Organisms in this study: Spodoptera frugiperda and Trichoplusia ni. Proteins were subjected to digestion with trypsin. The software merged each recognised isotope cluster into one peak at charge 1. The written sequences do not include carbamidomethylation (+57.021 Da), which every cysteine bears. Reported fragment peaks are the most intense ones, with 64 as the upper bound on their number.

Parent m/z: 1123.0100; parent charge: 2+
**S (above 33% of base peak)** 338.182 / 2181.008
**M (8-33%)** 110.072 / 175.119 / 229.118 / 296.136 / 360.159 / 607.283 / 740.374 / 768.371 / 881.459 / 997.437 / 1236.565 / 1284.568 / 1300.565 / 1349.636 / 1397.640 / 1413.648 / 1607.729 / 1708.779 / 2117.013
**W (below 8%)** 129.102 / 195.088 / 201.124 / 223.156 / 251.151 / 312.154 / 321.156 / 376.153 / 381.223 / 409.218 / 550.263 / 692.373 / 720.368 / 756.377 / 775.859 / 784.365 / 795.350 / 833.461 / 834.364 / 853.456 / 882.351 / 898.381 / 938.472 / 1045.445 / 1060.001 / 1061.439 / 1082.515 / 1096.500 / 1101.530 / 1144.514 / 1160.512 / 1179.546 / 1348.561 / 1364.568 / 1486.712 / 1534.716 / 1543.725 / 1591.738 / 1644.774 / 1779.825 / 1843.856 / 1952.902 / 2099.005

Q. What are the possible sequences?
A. VEMITGHIGM[Oxidation]VYSGM[Oxidation]GPDYR
Match confidence: very high, 99%

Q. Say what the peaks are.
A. 110.072 = imm. H, 175.119 = y(1), 201.124 = a(2), 229.118 = b(2), 296.136 = internal TGH, 321.156 = y(2)-17, 338.182 = y(2), 360.159 = b(3), 376.153 = internal PDY, 409.218 = internal ITGH, 550.263 = y(4), 607.283 = y(5), 740.374 = a(7), 768.371 = b(7), 853.456 = a(8), 881.459 = b(8), 898.381 = y(8), 938.472 = b(9), 997.437 = y(9)-64, 1061.439 = y(9), 1096.500 = y(10)-64, 1160.512 = y(10), 1300.565 = y(12)-64, 1364.568 = y(12), 1413.648 = y(13)-64, 1607.729 = y(15)-64, 1708.779 = y(16)-64, 1952.902 = y(18)-64

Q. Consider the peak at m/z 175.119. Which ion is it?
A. Ion: y(1). m/z: 175.119. Corresponds to the last residue (R), charge 1+.

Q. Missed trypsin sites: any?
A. No, none.